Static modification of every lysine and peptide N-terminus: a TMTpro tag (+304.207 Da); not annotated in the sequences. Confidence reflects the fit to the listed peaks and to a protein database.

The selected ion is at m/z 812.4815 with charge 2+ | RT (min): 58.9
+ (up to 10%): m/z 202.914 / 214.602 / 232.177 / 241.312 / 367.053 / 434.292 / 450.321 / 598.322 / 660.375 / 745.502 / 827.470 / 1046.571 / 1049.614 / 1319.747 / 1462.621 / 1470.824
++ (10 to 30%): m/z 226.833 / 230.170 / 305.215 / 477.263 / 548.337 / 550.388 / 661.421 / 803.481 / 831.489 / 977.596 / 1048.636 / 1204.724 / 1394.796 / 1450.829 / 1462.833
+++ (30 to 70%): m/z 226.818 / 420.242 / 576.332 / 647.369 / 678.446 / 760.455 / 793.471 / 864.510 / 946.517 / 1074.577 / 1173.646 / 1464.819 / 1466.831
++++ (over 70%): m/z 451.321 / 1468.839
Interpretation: DGVALADQVK [99%]
Modifications: only the fixed ones | Calculated mass: 1622.9489 Da | Share of listed intensity explained: 64%
Fragment assignments:
m/z 451.321: y1
m/z 946.517: b7
m/z 678.446: y3
m/z 647.369: b4
m/z 420.242: b1
m/z 760.455: b5
m/z 864.510: y5
m/z 576.332: b3
m/z 793.471: y4
m/z 1074.577: b8
m/z 1173.646: b9
m/z 1048.636: y7
m/z 550.388: y2
m/z 831.489: b6
m/z 977.596: y6
m/z 1204.724: y9
m/z 477.263: b2
m/z 803.481: parent-H2O^2
m/z 548.337: a3
m/z 661.421: y3-NH3
m/z 305.215: cleaved tag
m/z 434.292: y1-NH3

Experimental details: Proteins were proteolysed with trypsin. Mass spectrometer: Orbitrap Fusion Lumos.